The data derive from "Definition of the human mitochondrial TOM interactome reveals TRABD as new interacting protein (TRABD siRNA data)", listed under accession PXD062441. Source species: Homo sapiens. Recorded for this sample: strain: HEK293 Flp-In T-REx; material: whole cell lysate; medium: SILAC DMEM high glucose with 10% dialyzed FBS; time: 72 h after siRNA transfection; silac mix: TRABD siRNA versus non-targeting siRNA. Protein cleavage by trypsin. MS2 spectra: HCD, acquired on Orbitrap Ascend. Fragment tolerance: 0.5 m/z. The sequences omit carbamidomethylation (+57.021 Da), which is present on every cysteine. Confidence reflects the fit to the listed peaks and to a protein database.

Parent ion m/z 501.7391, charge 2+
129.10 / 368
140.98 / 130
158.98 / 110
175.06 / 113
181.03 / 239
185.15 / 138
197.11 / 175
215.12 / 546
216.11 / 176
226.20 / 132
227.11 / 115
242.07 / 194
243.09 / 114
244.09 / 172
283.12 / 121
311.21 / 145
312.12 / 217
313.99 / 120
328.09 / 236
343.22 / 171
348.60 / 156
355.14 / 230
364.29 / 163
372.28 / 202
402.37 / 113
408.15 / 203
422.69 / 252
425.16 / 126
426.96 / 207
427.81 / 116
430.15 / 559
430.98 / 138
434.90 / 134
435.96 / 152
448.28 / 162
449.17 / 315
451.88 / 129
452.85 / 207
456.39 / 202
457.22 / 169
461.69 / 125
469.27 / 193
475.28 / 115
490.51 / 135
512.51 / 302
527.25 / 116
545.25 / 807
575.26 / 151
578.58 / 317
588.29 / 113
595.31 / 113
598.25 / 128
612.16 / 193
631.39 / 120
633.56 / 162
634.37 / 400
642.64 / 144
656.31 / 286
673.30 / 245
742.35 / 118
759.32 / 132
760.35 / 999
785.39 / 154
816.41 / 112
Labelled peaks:
mz,ion
185.15,y1 +R(+10.01)
242.07,y2 +G
343.22,y3 +T
430.15,y4 +S
545.25,y5 +D
673.30,y6 +Q
760.35,y7 +S
243.09,b2 +EL
527.25,y5-H2O
656.31,y6-NH3
742.35,y7-H2O
312.12,b3-H2O
215.12,a2
430.98,y4 13C
Interpretation: ELSQDSTGR(+10.01)
Reliability: confident, 99%
Modified residues: a heavy SILAC label on R9 | Formula: C32[13C]6H65N9[15N]4O18 | Theoretical neutral mass: 1001.4653 Da | Precursor error: -1.7 ppm | Explained intensity: 35% | Taxon: Homo sapiens | Measured neutral mass: 1001.464 Da